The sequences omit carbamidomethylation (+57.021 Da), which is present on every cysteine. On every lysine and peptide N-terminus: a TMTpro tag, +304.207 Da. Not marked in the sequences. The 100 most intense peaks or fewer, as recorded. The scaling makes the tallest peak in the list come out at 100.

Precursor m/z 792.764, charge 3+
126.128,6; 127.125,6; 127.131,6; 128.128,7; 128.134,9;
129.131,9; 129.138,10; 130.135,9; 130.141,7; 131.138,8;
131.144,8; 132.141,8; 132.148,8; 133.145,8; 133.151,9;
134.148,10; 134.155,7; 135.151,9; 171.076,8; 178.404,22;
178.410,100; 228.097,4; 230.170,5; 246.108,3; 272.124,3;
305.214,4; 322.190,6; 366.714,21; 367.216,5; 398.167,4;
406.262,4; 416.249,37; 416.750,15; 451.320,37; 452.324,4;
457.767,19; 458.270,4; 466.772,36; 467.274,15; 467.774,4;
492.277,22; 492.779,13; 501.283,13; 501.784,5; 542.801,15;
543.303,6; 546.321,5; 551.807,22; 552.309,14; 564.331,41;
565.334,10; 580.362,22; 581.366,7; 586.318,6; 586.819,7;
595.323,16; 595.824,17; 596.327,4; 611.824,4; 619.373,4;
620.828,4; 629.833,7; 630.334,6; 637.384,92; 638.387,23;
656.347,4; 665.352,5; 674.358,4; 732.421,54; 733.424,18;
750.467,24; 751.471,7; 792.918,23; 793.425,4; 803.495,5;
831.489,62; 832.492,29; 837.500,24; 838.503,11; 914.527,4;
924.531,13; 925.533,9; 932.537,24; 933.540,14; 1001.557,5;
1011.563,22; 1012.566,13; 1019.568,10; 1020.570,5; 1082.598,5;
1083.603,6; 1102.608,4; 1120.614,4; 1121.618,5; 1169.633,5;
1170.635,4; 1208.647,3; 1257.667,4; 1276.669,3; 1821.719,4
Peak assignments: 451.320 -> y(1) +K, 580.362 -> y(2) +E, 637.384 -> y(3) +G, 750.467 -> y(4) +L, 837.500 -> y(5) +S, 924.531 -> y(6) +S, 1011.563 -> y(7) +S, 1082.598 -> y(8) +A, 1169.633 -> y(9) +S, 406.262 -> b(1) +T, 564.331 -> b(3) +GT, 732.421 -> b(5) +PA, 831.489 -> b(6) +V, 932.537 -> b(7) +T, 1019.568 -> b(8) +S, 1120.614 -> b(9) +T, 619.373 -> y(3)-H2O, 546.321 -> b(3)-H2O, 914.527 -> b(7)-H2O, 1001.557 -> b(8)-H2O, 1102.608 -> b(9)-H2O, 1276.669 -> b(11)-H2O, 803.495 -> a(6), 228.097 -> internal SSA-H2O, 246.108 -> internal SSA, 305.214 -> intact tag, 126.128 -> reporter, 127.125 -> reporter, 127.131 -> reporter, 128.128 -> reporter, 128.134 -> reporter, 129.131 -> reporter, 129.138 -> reporter, 130.135 -> reporter, 130.141 -> reporter, 131.138 -> reporter, 131.144 -> reporter, 132.141 -> reporter, 132.148 -> reporter, 133.145 -> reporter, 133.151 -> reporter, 134.148 -> reporter, 134.155 -> reporter, 135.151 -> reporter, 452.324 -> y(1) isotope, 565.334 -> b(3) isotope, 581.366 -> y(2) isotope, 638.387 -> y(3) isotope, 733.424 -> b(5) isotope, 751.471 -> y(4) isotope, 832.492 -> b(6) isotope, 838.503 -> y(5) isotope, 925.533 -> y(6) isotope, 933.540 -> b(7) isotope, 1012.566 -> y(7) isotope, 1020.570 -> b(8) isotope, 1083.603 -> y(8) isotope, 1121.618 -> b(9) isotope, 1170.635 -> y(9) isotope
Shortlist:
- TGTPAVTSTSSASSSLGEK [99%]
Molecular formula: C87[13C]14H172N22[15N]4O38
Bonds covered: 16 of 18
Source protein: Centrosome-associated protein ALMS1 (ALMS1, Q8TCU4)
Protein positions: 848-866
Species: Homo sapiens

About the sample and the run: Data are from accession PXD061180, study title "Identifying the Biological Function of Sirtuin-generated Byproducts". Source organism: Homo sapiens. Experimental condition: strain: HCT116; material: cell lysate; extract: soluble fraction after 48-58 °C heat gradient; multiplexed treatments: water control, O-acetyl-ADP-ribose, ADP-ribose, nicotinamide, NAD, AMP (1 mM each). Digestion was done with trypsin. MS/MS on Orbitrap Fusion Lumos, fragmentation by HCD.